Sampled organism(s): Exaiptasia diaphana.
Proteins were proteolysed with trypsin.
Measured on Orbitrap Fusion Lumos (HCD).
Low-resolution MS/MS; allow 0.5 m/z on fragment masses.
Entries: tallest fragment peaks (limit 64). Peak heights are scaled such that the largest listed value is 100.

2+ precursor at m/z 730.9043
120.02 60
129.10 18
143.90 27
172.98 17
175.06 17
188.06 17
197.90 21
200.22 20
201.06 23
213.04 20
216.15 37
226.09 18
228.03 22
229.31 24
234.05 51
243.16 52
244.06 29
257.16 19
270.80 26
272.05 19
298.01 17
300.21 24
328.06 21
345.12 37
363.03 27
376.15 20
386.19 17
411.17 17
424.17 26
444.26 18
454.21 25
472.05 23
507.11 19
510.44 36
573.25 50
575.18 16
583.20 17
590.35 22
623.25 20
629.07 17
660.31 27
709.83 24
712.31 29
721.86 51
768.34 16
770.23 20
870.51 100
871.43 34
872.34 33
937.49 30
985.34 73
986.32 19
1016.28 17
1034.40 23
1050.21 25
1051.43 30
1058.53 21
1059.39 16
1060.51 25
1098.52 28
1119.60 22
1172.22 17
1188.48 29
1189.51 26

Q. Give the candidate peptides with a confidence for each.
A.
#1 QSFLDPLALLESK (98%)

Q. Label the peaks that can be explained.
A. y8 (870.51); y9 or b9 (985.34); immonium F (120.02); y2 (234.05); precursor-H2O++ (721.86); b5-H2O (573.25); b2 (216.15); b3-H2O or y3-H2O (345.12); y8 M+1 (871.43); y10 or b10 (1098.52); y6 (660.31); b3 or y3 (363.03); b2-H2O (197.90); y11++ (623.25); a2 (188.06)

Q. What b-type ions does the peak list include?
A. b2.

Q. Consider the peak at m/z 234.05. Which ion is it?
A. mz=234.05; ion=y2; description=the last 2 residues (SK), charge 1+

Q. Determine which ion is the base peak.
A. The peak at m/z 870.51 belongs to y8, i.e. the last 8 residues (PLALLESK), charge 1+.

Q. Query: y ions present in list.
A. y2, y6, y8 and y11.